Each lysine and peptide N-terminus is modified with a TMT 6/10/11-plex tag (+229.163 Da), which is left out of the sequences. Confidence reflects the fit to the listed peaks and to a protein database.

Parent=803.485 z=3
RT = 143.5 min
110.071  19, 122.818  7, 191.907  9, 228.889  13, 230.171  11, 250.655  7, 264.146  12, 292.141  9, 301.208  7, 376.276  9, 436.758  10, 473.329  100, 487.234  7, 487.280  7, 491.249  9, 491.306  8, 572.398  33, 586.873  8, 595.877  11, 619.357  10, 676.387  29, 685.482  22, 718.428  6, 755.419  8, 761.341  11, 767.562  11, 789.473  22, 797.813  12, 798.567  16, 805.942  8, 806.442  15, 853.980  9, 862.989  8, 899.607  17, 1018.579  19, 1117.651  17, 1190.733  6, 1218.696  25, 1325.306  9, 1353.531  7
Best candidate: AFLDITQVTPGHTLIVPK (confident)
Intensity explained: 70%
Bond coverage: 12 of 17
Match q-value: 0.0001
Neutral mass: 2407.433 Da
Stretches of unproven order: F2-D4, T6-Q7, P10-H12
Fragment assignments: 110.071 immonium H, 230.171 cleaved tag, 292.141 internal-PGH, 301.208 b1, 376.276 y1, 473.329 y2, 572.398 y3, 586.873 y9-H2O^2, 595.877 y9^2, 619.357 internal-PGHTLI, 676.387 b4, 685.482 y4, 755.419 b12^2, 789.473 b5, 797.813 parent-NH3^3, 798.567 y5, 805.942 b13^2, 899.607 y6, 1018.579 b7, 1117.651 b8, 1218.696 b9

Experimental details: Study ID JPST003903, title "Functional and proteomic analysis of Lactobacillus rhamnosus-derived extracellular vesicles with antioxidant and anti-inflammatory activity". organism=Lacticaseibacillus rhamnosus. Sample conditions: strain: BS-Pro-8 (KCTC 15876BP); material: bacterial vesicles (extracellular vesicles and cell-derived vesicles, pooled); method: TMT 6-plex, nano-LC C18, Orbitrap Exploris 480; tmt channels: extracellular vesicles and cell-derived vesicles. Enzyme used for proteolysis: trypsin. Fragmentation type: HCD.